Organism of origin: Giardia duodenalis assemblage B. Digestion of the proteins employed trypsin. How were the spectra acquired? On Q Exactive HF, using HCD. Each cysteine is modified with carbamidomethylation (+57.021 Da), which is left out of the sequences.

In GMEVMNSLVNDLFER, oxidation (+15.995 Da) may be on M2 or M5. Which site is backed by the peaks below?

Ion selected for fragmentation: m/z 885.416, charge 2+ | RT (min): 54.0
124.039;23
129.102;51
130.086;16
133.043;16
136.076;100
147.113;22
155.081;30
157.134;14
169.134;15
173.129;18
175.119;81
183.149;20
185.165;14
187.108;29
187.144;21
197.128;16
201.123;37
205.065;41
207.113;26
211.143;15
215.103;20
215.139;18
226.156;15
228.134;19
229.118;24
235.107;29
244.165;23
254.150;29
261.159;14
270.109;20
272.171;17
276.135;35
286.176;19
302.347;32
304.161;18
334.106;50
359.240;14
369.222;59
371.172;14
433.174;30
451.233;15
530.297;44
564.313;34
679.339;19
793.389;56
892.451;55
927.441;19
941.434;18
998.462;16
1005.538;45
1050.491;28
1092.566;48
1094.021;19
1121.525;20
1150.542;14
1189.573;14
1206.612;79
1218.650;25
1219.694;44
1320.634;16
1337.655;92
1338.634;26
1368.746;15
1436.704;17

M2 carries the modification: GM[Oxidation]EVMNSLVNDLFER. For b2 at 205.065, b3 at 334.106 and y11 at 1337.655, M2 gives a match and placement on M5 gives none.

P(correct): 99%
Annotated peaks: {"y1": 175.119, "b2": 205.065, "b3-CH4SO": 270.109, "y2": 304.161, "b3": 334.106, "b4": 433.174, "y3": 451.233, "y4": 564.313, "y5": 679.339, "y6": 793.389, "y7": 892.451, "y8": 1005.538, "y9": 1092.566, "y10-NH3": 1189.573, "y10": 1206.612, "y11-NH3": 1320.634, "y11": 1337.655, "y12": 1436.704}